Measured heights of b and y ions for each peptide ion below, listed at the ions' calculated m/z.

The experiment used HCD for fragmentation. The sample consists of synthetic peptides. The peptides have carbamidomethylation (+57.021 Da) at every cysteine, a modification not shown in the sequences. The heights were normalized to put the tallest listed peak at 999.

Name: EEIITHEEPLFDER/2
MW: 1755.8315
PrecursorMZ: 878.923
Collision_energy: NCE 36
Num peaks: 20
175.119 257 y1
259.092 903 b2
304.162 999 y2
372.177 235 b3
419.188 61 y3
485.261 25 b4
566.257 44 y4
586.273 137 y9++
636.796 59 y10++
679.341 25 y5
723.367 38 b6
776.394 553 y6
852.410 45 b7
905.436 251 y7
981.452 22 b8
1034.479 346 y8
1171.538 270 y9
1272.585 333 y10
1385.670 75 y11
1453.685 16 b12

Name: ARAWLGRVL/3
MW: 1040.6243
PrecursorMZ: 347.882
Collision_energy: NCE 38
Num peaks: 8
132.102 79 y1
228.146 395 b2
231.170 112 y2
299.183 276 b3
387.271 52 y3
444.293 999 y4
485.262 195 b4
557.377 208 y5

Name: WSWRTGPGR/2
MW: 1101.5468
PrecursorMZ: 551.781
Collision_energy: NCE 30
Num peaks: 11
175.119 961 y1
274.119 356 b2
322.185 74 y6++
329.193 123 y3
386.215 453 y4
415.225 317 y7++
458.741 343 y8++
487.262 999 y5
616.299 271 b4
774.368 126 b6
928.442 600 b8

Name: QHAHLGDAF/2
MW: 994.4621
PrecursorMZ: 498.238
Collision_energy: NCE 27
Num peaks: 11
166.086 999 y1
237.123 398 y2
266.125 64 b2
380.180 209 b7++
415.699 330 b8++
434.209 61 y8++
522.256 64 y5
644.326 91 b6
659.315 69 y6
730.352 215 y7
830.390 153 b8

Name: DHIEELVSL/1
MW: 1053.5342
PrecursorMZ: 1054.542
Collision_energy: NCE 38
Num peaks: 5
253.093 999 b2
366.177 336 b3
495.220 183 b4
624.262 218 b5
737.346 49 b6

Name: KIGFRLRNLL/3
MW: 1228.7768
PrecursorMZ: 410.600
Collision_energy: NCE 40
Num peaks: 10
132.102 107 y1
242.186 10 b2
245.186 31 y2
392.761 13 y6++
466.295 21 y7++
494.806 999 y8++
515.330 79 y4
551.348 605 y9++
628.414 116 y5
988.605 8 y8

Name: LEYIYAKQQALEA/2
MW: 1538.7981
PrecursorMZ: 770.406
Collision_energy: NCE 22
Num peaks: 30
219.098 479 y2
243.134 789 b2
332.182 312 y3
403.219 140 y4
406.197 928 b3
441.242 17 b7++
505.271 2 b8++
511.269 44 y9++
519.281 498 b4
531.277 70 y5
567.811 15 y10++
604.819 999 b10++
649.343 201 y11++
659.336 61 y6
661.361 566 b11++
682.345 255 b5
713.864 14 y12++
725.882 835 b12++
753.382 300 b6
787.431 287 y7
858.468 376 y8
881.477 43 b7
1009.535 76 b8
1021.531 677 y9
1134.615 166 y10
1137.594 179 b9
1208.631 403 b10
1297.679 138 y11
1321.715 392 b11
1426.721 3 y12

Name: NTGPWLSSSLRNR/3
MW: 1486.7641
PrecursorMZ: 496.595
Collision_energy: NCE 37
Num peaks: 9
175.119 999 y1
216.098 210 b2
410.225 126 y7++
466.767 410 y8++
559.807 280 y9++
608.333 323 y10++
636.844 342 y11++
669.336 175 b6
687.368 136 y12++

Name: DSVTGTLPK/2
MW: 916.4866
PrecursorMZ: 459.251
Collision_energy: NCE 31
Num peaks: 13
147.113 82 y1
203.066 251 b2
244.166 999 y2
302.135 40 b3
308.687 13 y6++
357.250 82 y3
358.221 4 y7++
403.182 37 b4
458.297 33 y4
515.319 340 y5
616.366 990 y6
715.435 277 y7
802.467 11 y8

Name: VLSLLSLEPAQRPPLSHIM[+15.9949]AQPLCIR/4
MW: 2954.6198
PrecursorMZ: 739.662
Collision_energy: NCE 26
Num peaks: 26
175.119 64 y1
213.160 431 b2
300.192 224 b3
413.276 160 b4
448.234 12 y3
526.360 78 b5
559.296 28 y9++
613.392 15 b6
627.826 19 y10++
645.013 17 y16+++
658.370 62 y5
671.342 21 y11++
701.043 370 y18+++
744.058 275 y19+++
781.752 309 y20+++
786.429 34 y6
810.763 999 y21+++
824.937 36 y14++
848.458 594 y22+++
857.466 62 y7
886.152 143 y23+++
915.163 673 y24+++
1004.502 70 y8
1051.062 146 y18++
1115.583 60 y19++
1215.641 33 y21++

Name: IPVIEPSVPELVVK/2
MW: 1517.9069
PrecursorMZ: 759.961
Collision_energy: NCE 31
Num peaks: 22
147.113 190 y1
211.144 381 b2
246.181 270 y2
310.213 726 b3
345.250 91 y3
423.297 185 b4
458.334 65 y4
484.295 138 y9++
552.339 412 b5
684.429 444 y6
703.419 378 y13++
783.497 39 y7
835.492 173 b8
870.529 56 y8
967.582 999 y9
1061.588 138 b10
1096.625 338 y10
1174.672 58 b11
1209.709 293 y11
1273.740 47 b12
1308.777 130 y12
1405.830 24 y13

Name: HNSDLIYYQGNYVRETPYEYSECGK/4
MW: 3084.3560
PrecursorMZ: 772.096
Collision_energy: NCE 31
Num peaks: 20
147.113 115 y1
204.134 146 y2
252.109 199 b2
364.165 447 y3
454.168 278 b4
493.208 131 y4
566.734 62 y9++
567.252 700 b5
580.240 347 y5
680.336 999 b6
743.303 354 y6
809.364 105 y13++
843.400 631 b7
872.345 194 y7
976.428 456 y16++
1006.463 94 b8
1035.409 99 y8
1040.458 137 y17++
1121.989 170 y18++
1132.462 264 y9